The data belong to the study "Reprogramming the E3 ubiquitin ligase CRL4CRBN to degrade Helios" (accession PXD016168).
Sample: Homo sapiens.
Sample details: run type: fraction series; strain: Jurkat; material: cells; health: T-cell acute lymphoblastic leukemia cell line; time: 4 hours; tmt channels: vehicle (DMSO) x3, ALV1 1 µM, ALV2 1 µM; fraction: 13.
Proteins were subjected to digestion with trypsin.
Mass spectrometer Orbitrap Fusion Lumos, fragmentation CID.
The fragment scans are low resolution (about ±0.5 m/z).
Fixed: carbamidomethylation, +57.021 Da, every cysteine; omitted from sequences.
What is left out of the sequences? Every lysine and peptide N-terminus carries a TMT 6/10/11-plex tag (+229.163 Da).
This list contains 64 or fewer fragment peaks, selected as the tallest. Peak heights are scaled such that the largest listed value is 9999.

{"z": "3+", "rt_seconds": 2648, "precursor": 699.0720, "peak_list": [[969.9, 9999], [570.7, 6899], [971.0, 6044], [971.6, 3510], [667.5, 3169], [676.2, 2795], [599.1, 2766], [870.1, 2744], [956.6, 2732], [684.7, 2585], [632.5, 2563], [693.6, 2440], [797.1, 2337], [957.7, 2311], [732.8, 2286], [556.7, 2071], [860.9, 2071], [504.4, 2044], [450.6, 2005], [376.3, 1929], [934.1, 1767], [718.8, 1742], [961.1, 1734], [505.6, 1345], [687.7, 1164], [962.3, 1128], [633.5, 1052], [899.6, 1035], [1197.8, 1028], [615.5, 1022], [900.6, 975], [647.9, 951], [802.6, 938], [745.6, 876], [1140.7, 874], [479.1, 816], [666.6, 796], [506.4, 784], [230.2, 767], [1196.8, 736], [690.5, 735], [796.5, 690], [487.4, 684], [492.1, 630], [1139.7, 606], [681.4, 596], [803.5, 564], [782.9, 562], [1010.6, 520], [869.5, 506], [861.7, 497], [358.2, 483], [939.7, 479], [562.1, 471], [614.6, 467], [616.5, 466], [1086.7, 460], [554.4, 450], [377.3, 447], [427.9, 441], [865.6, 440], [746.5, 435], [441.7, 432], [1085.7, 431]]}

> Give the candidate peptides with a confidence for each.
QGRPTLQEGPGLQQK [high]

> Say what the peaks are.
358.2: b1, 376.3: y1, 377.3: y1 isotope, 450.6: y6 2+, 479.1: y7 2+, 487.4: y2-NH3, 504.4: y2, 554.4: b3-NH3, 570.7: b8 2+, 599.1: b9 2+, 615.5: y3-NH3, 616.5: y3-NH3 isotope, 632.5: y3, 633.5: y3 isotope, 676.2: b11 2+, 732.8: b12 2+, 745.6: y4, 746.5: y4 isotope, 796.5: b13 2+, 802.6: y5, 803.5: y5 isotope, 865.6: b6-NH3, 869.5: y14 2+, 899.6: y6, 939.7: y7-NH3, 956.6: y7, 1010.6: b7, 1085.7: y8, 1139.7: b8, 1196.8: b9

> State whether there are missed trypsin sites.
Zero missed sites.

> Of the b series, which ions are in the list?
b1, b7, b8, b9, b11, b12 and b13.

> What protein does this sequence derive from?
TBC1 domain family member 22A (TBC1D22A, Q8WUA7), residues 109 to 123.